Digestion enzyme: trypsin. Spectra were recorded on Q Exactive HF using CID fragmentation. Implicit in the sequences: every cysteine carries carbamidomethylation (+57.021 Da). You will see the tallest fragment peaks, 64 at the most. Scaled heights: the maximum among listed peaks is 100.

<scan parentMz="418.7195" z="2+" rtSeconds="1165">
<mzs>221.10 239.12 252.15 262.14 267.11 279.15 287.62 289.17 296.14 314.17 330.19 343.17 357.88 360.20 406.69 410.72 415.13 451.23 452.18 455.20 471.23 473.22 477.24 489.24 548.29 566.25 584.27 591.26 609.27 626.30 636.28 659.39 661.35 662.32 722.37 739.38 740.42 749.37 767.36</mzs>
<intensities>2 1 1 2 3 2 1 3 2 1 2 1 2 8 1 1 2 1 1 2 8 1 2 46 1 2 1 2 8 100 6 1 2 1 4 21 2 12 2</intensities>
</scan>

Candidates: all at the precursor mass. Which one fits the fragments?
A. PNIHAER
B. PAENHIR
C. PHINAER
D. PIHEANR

Final answer: D, PIHEANR. Ion matches (b and y): 2 for A, 2 for B, 3 for C and 6 for D.

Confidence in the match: confident
Assigned peaks: 330.19 -> b3-H2O; 343.17 -> y3-NH3; 360.20 -> y3; 451.23 -> internal IHEA; 471.23 -> y4-H2O; 477.24 -> b4; 489.24 -> y4; 609.27 -> y5-NH3; 626.30 -> y5; 662.32 -> b6; 739.38 -> y6